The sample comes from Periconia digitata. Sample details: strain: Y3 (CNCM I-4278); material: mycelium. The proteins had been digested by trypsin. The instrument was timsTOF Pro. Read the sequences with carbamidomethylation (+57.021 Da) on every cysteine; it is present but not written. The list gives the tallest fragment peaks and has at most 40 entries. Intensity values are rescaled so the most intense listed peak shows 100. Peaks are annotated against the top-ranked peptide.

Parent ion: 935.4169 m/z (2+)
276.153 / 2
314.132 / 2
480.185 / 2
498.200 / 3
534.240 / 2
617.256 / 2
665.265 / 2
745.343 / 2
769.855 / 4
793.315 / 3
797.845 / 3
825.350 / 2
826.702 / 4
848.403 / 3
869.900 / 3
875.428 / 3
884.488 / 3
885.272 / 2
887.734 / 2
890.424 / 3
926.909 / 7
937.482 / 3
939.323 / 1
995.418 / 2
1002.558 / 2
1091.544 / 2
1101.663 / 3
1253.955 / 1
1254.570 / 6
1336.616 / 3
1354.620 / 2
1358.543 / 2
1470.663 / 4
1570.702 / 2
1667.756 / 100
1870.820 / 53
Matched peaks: y2 at 276.153, y4 at 534.240, y7 at 875.428, y11 at 1354.620, y13 at 1570.702, y14 at 1667.756, y15^2+ at 869.900, b6 at 617.256, b9 at 995.418, b12 at 1336.616, b5-H2O at 498.200, parent-NH3^2+ at 926.909, int(PSE) at 314.132
Candidates: {"MAPSETYSQELVEEEK": 0.99}
Modified residues: none | Formula: C79H124N18O32S | Monoisotopic mass: 1868.8350 Da | Error: -8.4 ppm | Share of listed intensity explained: 53% | Bond coverage: 8 of 15 | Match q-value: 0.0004 | From protein: Presequence protease, mitochondrial (PDIGIT_LOCUS15026, A0A9W4XX29) | Position in protein: 500-515 | Neutral mass: 1868.819 Da | Cleavage: one end was not made by the enzyme